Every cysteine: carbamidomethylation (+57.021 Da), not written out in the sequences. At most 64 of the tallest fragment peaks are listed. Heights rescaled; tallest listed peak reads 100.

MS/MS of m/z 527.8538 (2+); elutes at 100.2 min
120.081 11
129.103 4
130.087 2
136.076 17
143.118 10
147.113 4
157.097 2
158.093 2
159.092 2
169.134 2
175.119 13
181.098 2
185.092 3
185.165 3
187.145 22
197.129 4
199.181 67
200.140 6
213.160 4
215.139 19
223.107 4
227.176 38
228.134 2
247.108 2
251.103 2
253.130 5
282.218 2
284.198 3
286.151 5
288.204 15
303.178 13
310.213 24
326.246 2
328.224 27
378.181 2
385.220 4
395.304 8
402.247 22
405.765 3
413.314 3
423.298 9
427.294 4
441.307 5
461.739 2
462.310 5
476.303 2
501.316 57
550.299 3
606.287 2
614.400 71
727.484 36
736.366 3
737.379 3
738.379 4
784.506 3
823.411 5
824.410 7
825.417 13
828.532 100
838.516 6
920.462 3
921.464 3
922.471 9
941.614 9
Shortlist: {"LLTLIVVGAR": 0.99}
Mods: none; Formula: C49H91N13O12; Bond coverage: 8 of 9; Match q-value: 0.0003; Organism: Bombyx mori; Stretches of unproven order: G8-A9
Annotated peaks: 129.103 is VG-28 internal, 157.097 is VG internal, 158.093 is y1-17, 175.119 is y1, 185.165 is IV-28 internal, 187.145 is LT-28 internal, 197.129 is LT-18 internal, 199.181 is a2, 213.160 is IV internal, 215.139 is LT internal, 227.176 is b2, 228.134 is VGA internal, 286.151 is y3-17, 303.178 is y3, 310.213 is b3-18, 326.246 is LIV internal, 328.224 is b3, 385.220 is y4-17, 402.247 is y4, 405.765 is y8-18(2+), 413.314 is a4, 423.298 is b4-18, 427.294 is TLIV internal, 441.307 is b4, 462.310 is y9-18(2+), 501.316 is y5, 614.400 is y6, 727.484 is y7, 828.532 is y8, 941.614 is y9

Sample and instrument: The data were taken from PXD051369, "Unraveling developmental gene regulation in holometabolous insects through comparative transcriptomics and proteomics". Organism(s): Bombyx mori. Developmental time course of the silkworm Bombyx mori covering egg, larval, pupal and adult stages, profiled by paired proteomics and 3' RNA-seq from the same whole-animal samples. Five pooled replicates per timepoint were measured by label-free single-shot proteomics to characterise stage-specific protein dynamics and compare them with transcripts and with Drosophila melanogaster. The sample: material: whole animal; time: pupa, day 3 post-pupation; stage: pupa. The proteins were cleaved with trypsin. How were the spectra acquired? On Orbitrap Exploris 480, using HCD.